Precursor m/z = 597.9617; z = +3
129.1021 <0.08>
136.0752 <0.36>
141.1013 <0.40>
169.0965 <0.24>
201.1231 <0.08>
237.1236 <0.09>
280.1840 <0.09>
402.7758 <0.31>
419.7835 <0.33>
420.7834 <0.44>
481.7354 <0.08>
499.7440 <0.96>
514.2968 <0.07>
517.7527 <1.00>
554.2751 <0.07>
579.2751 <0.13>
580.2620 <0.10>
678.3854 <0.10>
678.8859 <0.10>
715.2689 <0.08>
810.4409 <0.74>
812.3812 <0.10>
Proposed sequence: APPMMSHMVPAQEPIR
Estimated confidence: 60%
Precursor neutral mass: 1790.863 Da
Peak annotations: a2 at 141.1013; b2 at 169.0965; y4 at 514.2968; internal PMMSHM at 715.2689; y7 at 810.4409; y14^2 at 812.3812

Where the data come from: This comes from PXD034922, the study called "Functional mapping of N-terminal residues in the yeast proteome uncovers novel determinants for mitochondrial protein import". The sample comes from Saccharomyces cerevisiae. Sample conditions: strain: BY4741; material: cells; genotype: ARD1-protein A tagged; treatment: bait Ard1p (NatA); extract: IgG affinity purification of translating ribosomes (sel-TRAP). Digestion protease: trypsin. Instrument used: Q Exactive. Fragmentation used: HCD.